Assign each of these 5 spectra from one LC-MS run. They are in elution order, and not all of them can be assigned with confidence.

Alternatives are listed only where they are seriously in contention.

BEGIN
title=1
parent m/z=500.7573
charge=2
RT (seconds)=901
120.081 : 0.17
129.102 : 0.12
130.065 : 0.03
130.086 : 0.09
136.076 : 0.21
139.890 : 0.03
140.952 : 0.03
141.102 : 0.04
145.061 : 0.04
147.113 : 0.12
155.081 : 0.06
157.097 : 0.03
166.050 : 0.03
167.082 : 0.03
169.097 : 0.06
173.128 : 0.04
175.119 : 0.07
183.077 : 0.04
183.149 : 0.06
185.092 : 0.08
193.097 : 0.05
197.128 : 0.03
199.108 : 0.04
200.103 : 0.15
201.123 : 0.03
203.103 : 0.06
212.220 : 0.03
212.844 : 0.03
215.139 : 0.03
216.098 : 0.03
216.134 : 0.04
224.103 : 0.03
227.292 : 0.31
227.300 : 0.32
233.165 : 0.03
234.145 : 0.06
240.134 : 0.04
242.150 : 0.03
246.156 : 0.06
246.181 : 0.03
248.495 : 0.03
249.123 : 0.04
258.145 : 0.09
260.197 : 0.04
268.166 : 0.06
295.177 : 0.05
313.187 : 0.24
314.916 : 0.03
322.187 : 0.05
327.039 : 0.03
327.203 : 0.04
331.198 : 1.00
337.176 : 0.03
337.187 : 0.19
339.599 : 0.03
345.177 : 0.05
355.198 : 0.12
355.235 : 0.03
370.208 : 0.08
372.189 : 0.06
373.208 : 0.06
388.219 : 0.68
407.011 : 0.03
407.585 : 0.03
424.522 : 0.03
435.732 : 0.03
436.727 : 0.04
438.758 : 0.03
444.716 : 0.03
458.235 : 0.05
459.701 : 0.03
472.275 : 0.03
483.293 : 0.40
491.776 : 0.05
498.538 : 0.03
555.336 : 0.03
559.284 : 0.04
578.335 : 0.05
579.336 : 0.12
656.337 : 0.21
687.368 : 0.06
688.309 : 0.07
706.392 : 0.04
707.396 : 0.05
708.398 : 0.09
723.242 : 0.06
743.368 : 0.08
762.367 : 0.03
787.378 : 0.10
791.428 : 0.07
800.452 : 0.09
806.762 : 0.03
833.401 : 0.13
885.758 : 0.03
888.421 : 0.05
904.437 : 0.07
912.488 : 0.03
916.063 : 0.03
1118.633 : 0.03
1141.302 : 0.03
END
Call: SGLSPTPDAR 0.90
Formula: C41H69N13O16
Calculated monoisotopic mass: 999.4985 Da
Taxon: Homo sapiens
Order taken from the database: S1-G2, P7-D8
What each peak is: 145.061: b2; 175.119: y1; 240.134: b3-H2O; 246.156: y2; 258.145: b3; 345.177: b4; 372.189: y7++; 458.235: y4; 559.284: y5; 656.337: y6; 743.368: y7
Likely also present: AQLTNPEVK, 2+, precursor 500.28. Ions: 147.113: y1; 200.103: b2; 246.181: y2; 313.187: b3; 472.275: y4; 687.368: y6; 800.452: y7

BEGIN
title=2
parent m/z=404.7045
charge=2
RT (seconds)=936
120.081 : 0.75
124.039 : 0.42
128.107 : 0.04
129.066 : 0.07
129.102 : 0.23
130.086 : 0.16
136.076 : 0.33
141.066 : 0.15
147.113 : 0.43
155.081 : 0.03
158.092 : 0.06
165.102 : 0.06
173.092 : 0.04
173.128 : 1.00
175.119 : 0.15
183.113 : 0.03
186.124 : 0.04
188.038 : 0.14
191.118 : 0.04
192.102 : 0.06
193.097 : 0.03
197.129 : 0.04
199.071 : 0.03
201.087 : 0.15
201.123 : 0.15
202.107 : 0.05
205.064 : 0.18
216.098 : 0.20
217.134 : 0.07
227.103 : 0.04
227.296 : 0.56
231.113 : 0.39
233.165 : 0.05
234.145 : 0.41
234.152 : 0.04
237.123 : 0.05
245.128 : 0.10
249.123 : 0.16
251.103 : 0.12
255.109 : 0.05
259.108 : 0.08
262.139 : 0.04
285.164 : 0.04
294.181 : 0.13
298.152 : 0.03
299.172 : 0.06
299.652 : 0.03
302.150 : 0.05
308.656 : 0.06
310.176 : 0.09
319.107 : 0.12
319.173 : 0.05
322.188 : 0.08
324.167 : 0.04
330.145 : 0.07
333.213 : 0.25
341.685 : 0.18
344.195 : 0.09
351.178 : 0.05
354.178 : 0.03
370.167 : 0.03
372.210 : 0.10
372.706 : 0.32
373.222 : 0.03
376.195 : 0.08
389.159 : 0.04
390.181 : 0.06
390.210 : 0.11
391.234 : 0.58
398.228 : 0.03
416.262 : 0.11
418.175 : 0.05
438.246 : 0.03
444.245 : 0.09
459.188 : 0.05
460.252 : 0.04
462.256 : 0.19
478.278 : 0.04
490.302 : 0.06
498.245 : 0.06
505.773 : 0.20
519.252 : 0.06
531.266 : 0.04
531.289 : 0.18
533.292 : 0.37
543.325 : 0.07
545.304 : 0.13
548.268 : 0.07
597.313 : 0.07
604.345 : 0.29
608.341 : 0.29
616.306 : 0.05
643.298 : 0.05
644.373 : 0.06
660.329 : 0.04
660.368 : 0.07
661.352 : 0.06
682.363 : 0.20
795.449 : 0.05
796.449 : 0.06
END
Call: GM(+15.99)NVPFK 0.99
Formula: C36H57N9O10S
Calculated monoisotopic mass: 807.3949 Da
Taxon: Homo sapiens
Order taken from the database: none
What each peak is: 120.081: imm(F); 129.102: y1-H2O; 130.086: y1-NH3; 141.066: b2-CH4SO; 147.113: y1; 205.064: b2; 255.109: b3-CH4SO; 294.181: y2; 319.107: b3; 344.195: y6-CH4SO++; 354.178: b4-CH4SO; 372.706: precursor-CH4SO++; 373.222: y3-H2O; 376.195: y6++; 390.181: a4; 391.234: y3; 418.175: b4; 490.302: y4; 604.345: y5

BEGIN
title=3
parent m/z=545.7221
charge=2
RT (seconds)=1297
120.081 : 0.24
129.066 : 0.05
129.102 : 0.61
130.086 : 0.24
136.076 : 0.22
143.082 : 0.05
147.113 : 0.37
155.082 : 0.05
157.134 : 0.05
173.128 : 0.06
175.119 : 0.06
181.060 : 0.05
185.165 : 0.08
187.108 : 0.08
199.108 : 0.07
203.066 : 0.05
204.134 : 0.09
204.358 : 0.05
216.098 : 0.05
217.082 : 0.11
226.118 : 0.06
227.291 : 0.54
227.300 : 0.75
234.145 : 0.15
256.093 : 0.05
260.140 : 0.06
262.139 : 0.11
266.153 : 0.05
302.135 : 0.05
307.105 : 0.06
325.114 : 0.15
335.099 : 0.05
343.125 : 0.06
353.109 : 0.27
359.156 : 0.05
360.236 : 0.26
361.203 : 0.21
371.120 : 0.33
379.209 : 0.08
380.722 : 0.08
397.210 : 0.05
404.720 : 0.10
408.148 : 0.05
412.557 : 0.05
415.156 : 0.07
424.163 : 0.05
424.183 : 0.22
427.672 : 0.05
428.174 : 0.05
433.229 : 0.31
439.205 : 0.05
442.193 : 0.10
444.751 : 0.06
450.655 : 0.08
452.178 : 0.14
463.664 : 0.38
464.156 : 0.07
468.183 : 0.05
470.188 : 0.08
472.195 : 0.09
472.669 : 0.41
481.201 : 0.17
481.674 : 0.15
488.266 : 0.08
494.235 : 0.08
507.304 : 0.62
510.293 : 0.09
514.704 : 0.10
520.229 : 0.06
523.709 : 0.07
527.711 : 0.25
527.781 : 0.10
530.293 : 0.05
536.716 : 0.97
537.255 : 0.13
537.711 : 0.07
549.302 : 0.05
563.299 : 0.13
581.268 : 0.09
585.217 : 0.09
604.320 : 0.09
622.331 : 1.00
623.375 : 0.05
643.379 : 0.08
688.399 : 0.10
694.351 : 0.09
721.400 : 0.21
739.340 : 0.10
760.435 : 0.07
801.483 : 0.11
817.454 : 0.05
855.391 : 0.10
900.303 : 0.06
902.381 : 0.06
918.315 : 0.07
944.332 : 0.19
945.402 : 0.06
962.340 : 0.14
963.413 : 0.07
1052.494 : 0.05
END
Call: KMFC(+57.02)DM(+15.99)DK 0.75; KM(+15.99)FC(+57.02)DMDK 0.10
What each peak is (top candidate): 120.081: imm(F); 129.102: y1-H2O; 130.086: y1-NH3; 147.113: y1; 260.140: b2; 262.139: y2; 415.156: b6++; 463.664: b7-H2O++; 464.156: b7-NH3++; 472.669: b7++; 481.674: y7++; 536.716: precursor-H2O++; 944.332: b7; 962.340: y7

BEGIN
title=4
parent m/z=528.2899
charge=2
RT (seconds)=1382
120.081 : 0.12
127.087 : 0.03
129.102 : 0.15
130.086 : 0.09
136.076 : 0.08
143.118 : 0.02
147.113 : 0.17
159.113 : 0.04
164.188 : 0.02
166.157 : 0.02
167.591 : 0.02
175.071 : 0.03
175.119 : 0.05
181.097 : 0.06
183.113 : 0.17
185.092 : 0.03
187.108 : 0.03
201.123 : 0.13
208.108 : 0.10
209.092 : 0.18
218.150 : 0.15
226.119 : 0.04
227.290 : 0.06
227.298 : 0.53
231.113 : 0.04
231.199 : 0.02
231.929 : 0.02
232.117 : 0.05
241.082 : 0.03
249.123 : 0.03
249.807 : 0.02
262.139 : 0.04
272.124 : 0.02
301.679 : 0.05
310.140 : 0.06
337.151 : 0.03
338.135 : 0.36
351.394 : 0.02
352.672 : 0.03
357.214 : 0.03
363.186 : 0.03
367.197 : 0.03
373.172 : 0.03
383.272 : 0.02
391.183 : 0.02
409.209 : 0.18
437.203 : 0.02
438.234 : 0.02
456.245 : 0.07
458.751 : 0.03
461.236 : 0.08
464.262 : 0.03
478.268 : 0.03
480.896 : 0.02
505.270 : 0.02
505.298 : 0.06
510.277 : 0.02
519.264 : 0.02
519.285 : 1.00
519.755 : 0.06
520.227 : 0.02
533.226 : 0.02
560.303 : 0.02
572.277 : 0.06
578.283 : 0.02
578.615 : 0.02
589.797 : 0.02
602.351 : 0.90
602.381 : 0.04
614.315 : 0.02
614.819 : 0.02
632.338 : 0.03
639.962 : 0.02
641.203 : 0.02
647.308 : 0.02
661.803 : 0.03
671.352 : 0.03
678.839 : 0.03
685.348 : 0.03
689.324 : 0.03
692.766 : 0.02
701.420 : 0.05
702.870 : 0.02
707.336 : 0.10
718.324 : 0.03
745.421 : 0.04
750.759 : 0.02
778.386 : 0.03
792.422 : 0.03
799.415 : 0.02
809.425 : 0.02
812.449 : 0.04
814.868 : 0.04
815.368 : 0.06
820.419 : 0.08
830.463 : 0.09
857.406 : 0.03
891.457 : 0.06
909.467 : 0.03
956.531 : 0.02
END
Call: QPEVPSSLAK 0.99
Formula: C46H78N12O16
Calculated monoisotopic mass: 1054.5659 Da
Taxon: Homo sapiens
Order taken from the database: S6-L8
What each peak is: 129.102: y1-H2O; 130.086: y1-NH3; 147.113: y1; 175.071: int. SS; 185.092: int. PS; 201.123: y2-NH3; 208.108: b2-H2O; 209.092: b2-NH3; 218.150: y2; 226.119: b2; 272.124: int. PSS; 301.679: y6++; 337.151: b3-H2O; 338.135: b3-NH3; 437.203: b4-NH3; 456.245: int. PSSLA; 464.262: y9++; 505.298: y5; 519.285: precursor-H2O++; 602.351: y6; 701.420: y7; 707.336: b7-H2O; 812.449: y8-H2O; 820.419: b8-H2O; 830.463: y8; 891.457: b9-H2O; 909.467: b9

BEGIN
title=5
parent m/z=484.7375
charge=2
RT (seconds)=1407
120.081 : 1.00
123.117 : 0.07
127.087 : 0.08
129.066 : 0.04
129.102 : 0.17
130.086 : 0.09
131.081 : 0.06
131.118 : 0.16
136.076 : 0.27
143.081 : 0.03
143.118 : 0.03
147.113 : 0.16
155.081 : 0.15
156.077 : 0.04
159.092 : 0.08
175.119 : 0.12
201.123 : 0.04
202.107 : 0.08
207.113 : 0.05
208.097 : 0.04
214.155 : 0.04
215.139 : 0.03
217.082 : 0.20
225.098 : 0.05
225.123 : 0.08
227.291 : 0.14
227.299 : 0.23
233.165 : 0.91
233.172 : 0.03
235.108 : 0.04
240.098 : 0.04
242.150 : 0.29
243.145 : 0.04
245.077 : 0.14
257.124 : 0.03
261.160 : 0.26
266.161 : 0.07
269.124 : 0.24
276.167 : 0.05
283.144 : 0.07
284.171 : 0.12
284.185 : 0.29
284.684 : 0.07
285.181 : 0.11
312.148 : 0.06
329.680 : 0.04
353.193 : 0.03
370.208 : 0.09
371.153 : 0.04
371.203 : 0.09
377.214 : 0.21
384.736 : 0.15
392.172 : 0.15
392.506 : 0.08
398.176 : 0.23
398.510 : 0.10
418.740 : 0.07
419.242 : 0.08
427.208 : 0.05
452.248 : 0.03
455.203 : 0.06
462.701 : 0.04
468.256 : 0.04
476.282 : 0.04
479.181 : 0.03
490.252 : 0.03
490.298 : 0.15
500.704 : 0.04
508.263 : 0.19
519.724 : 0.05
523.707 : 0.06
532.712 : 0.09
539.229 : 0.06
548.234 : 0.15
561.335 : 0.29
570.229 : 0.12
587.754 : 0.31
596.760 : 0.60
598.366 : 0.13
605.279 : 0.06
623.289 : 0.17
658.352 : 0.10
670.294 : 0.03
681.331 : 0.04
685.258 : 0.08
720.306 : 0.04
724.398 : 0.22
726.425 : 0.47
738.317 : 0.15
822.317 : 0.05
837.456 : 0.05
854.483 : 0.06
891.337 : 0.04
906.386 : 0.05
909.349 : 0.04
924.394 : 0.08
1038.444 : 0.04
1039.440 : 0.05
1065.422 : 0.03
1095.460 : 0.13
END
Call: DEYALTTR 0.90
Formula: C41H65N11O16
Calculated monoisotopic mass: 967.4611 Da
Taxon: Homo sapiens
Order taken from the database: D1-E2
What each peak is: 136.076: imm(Y); 175.119: y1; 217.082: a2; 245.077: b2; 276.167: y2; 377.214: y3; 479.181: b4; 490.298: y4; 561.335: y5; 724.398: y6

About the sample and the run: Sample: Homo sapiens. The protease here was trypsin. Mass spectrometer: Orbitrap Exploris 480. Fragmentation method: HCD.